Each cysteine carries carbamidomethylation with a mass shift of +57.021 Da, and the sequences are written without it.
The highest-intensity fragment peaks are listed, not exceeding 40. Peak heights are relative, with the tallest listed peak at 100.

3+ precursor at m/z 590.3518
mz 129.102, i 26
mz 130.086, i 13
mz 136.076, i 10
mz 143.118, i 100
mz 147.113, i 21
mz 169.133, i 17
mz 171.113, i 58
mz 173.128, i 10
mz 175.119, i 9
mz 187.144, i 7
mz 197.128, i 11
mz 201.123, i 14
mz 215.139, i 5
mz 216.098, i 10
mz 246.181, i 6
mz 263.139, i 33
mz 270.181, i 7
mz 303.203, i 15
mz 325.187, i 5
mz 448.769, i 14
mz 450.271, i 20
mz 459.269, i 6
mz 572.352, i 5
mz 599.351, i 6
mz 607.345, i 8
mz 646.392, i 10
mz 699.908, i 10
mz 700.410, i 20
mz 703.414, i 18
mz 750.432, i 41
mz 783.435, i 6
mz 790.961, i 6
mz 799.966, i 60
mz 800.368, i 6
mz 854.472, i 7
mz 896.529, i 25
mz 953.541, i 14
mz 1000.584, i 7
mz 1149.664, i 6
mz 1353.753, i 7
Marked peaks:
147.113 y1 +K
246.181 y2 +V
303.203 y3 +G
450.271 y4 +F
646.392 y6 +PV
703.414 y7 +G
1000.584 y10 +PSL
699.908 y13(2+) +LRE
799.966 y15(2+) +IS
171.113 b2 +AV
953.541 b9
129.102 y1-18
130.086 y1-17
790.961 y15-18(2+)
143.118 a2
169.133 int. PV-28
173.128 int. IS-28
197.128 int. PV
201.123 int. IS
Suggested sequence: AVISLREPSLGPVFGVK (low, 50%); or AIVSLREPSLGPVFGVK (very low, 25%)
These differ by one swap of neighbours.

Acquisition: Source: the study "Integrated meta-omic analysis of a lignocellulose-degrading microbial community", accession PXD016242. Digest: trypsin. Note that the data were acquired on Q Exactive with HCD fragmentation.